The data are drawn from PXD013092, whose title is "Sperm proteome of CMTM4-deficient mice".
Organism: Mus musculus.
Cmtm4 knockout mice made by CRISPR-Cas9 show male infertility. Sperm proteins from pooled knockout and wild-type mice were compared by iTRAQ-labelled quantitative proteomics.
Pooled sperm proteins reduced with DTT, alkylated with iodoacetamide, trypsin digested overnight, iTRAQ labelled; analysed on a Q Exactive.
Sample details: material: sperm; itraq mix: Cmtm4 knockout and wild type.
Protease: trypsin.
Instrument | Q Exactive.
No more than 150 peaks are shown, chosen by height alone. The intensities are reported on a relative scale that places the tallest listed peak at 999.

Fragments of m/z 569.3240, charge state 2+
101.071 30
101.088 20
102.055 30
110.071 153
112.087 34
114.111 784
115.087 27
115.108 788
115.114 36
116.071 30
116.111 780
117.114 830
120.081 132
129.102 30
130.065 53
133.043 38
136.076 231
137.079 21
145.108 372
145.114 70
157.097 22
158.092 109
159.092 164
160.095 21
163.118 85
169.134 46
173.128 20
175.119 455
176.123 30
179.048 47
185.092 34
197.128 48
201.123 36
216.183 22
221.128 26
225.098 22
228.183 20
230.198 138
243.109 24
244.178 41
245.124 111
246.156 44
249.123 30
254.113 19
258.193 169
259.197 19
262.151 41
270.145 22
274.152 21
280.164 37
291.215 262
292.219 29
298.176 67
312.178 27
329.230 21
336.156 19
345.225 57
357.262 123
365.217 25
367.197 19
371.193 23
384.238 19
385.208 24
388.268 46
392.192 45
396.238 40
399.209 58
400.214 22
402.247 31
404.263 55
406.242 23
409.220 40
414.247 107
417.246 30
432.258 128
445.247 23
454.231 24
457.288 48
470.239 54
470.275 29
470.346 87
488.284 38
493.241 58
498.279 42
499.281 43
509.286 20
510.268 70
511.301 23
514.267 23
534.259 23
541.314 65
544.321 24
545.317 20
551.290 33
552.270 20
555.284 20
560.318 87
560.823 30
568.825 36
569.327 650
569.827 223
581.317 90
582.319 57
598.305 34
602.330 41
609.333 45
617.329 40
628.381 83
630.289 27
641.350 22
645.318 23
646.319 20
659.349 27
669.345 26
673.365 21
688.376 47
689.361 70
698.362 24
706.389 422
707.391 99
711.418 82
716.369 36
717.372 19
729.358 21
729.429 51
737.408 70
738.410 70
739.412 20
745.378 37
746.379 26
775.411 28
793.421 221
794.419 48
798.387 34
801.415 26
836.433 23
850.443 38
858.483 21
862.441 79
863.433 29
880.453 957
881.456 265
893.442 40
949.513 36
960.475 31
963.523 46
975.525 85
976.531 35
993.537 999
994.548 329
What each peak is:
175.119 → y1+ +R
262.151 → y2+ +S
409.220 → y3+ +F
510.268 → y4+ +T
609.333 → y5+ +V
706.389 → y6+ +P
793.421 → y7+ +S
880.453 → y8+ +S
258.193 → b1+ +[iTRAQ4plex]-L
345.225 → b2+ +S
432.258 → b3+ +S
628.381 → b5+ +PV
729.429 → b6+ +T
963.523 → b8+ +FS
158.092 → y1-NH3+
245.124 → y2-NH3+
392.192 → y3-NH3+
493.241 → y4-NH3+
688.376 → y6-H2O+
689.361 → y6-NH3+
775.411 → y7-H2O+
862.441 → y8-H2O+
863.433 → y8-NH3+
414.247 → b3-H2O+
511.301 → b4-H2O+
711.418 → b6-H2O+
858.483 → b7-H2O+
230.198 → a1+
404.263 → a3+
560.318 → prec-H2O++
569.327 → prec++
157.097 → internal SP-CO
169.134 → internal PV-CO
173.128 → internal VT-CO
185.092 → internal SP
197.128 → internal PV
201.123 → internal VT
221.128 → internal TF-CO
249.123 → internal TF
280.164 → internal PVT-H2O
298.176 → internal PVT
336.156 → internal TFS
371.193 → internal SSPV
385.208 → internal SPVT
445.247 → internal PVTF
112.087 → imm R-NH3
120.081 → imm F
145.108 → whole tag
114.111 → reporter ion
115.108 → reporter ion
115.114 → reporter ion
116.111 → reporter ion
117.114 → reporter ion
176.123 → y1+ iso1
259.197 → b1+ iso1
560.823 → prec-H2O++ iso1
569.827 → prec++ iso1
707.391 → y6+ iso1
794.419 → y7+ iso1
881.456 → y8+ iso1
Best hit: [iTRAQ4plex]-LSSPVTFSR
Match confidence: very high
Modified residues: an iTRAQ 4-plex tag on the N-terminus | Precursor error: +2.0 ppm | Intensity explained: 65% | Bond coverage: 8 of 8 | From protein: Prostasin (Prss8, Q9ESD1) | Protein positions: 140-148 | Species: Mus musculus | Measured neutral mass: 1136.633 Da